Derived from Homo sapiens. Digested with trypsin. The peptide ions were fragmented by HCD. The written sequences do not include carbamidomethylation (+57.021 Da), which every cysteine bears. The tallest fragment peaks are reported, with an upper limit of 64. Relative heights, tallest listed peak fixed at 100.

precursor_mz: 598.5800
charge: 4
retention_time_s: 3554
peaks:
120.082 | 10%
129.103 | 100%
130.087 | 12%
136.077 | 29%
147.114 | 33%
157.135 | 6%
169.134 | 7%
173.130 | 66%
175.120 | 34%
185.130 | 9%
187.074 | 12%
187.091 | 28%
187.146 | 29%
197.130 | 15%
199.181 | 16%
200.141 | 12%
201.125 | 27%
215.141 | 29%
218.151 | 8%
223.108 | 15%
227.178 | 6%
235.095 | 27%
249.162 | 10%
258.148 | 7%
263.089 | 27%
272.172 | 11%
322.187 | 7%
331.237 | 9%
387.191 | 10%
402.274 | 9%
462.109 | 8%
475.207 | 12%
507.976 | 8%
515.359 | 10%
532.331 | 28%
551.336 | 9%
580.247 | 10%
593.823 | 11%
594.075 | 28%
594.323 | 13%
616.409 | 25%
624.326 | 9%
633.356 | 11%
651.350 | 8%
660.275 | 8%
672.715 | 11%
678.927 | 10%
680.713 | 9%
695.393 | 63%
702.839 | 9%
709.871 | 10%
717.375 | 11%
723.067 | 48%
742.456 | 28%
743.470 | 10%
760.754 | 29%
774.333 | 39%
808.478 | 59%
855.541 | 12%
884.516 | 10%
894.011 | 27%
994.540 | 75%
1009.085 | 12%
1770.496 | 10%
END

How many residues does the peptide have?
21 residues in total.

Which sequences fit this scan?
MMITQGNMQLKELEKTLALAK
Match confidence: almost certain, 99%
Also possible: none close

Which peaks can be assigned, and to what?
129.103 y1-H2O
130.087 y1-NH3
147.114 y1
200.141 y2-H2O
201.125 y2-NH3
218.151 y2
235.095 a2
263.089 b2
331.237 y3
402.274 y4
515.359 y5
594.075 p-H2O⁴⁺
594.323 p-NH3⁴⁺
616.409 y6
672.715 y18³⁺
678.927 y12²⁺
808.478 y14²⁺
855.541 y8-H2O
894.011 y16²⁺

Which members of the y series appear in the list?
y1, y2, y3, y4, y5, y6, y12, y14, y16 and y18.

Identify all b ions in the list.
b2.